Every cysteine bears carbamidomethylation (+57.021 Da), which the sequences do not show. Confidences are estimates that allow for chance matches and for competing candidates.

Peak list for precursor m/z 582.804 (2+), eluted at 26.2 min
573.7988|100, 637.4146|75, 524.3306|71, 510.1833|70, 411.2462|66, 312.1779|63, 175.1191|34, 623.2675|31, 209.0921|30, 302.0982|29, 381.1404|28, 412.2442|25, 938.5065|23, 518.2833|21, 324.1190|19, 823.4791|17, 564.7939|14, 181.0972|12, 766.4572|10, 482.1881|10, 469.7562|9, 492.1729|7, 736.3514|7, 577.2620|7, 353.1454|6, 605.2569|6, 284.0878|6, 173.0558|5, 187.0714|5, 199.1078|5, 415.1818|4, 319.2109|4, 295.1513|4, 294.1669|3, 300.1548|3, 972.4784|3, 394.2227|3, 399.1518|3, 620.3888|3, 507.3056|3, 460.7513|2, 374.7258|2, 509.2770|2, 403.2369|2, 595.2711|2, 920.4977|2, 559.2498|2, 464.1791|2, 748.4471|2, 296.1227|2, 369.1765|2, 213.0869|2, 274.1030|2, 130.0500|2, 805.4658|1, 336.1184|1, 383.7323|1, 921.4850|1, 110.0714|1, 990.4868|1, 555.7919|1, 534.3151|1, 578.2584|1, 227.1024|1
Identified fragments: y1 +R at 175.1191 | y2 +H at 312.1779 | y3 +V at 411.2462 | y4 +L at 524.3306 | y5 +L at 637.4146 | y5 2+ at 319.2109 | y6 +E at 766.4572 | y6 2+ at 383.7323 | y7 +G at 823.4791 | y7 2+ at 412.2442 | y8 +D at 938.5065 | y8 2+ at 469.7562 | y9 2+ +P at 518.2833 | b2 +EP at 227.1024 | b4 +DG at 399.1518 | b9 at 990.4868 | y2-H2O at 294.1669 | y2-NH3 at 295.1513 | y3-NH3 at 394.2227 | y4-NH3 at 507.3056 | y5-NH3 at 620.3888 | y6-H2O at 748.4471 | y6-H2O 2+ at 374.7258 | y7-H2O at 805.4658 | y7-H2O 2+ at 403.2369 | y8-H2O at 920.4977 | y8-NH3 at 921.4850 | y8-H2O 2+ at 460.7513 | y9-H2O 2+ at 509.2770 | b2-H2O at 209.0921 | b3-H2O at 324.1190 | b4-H2O at 381.1404 | b5-H2O at 510.1833 | b6-H2O at 623.2675 | b7-H2O at 736.3514 | b9-H2O at 972.4784 | a2 at 199.1078 | precursor-H2O 2+ at 573.7988 | int(DG) at 173.0558 | int(GE) at 187.0714 | int(PD) at 213.0869 | int(DGE-H2O) at 284.0878 | int(GEL) at 300.1548 | int(DGE) at 302.0982 | int(DGEL) at 415.1818 | imm. H at 110.0714
Proposed peptide: EPDGELLVHR (confidence 99%)
Chemical formula: C50H81N15O17 | Monoisotopic mass: 1163.5935 Da | Intensity explained: 91% | Neutral mass: 1163.593 Da | Order not shown by the fragments: none

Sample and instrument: Conditions of this sample: run type: standard. Ions fragmented via HCD. Material: synthetic peptides.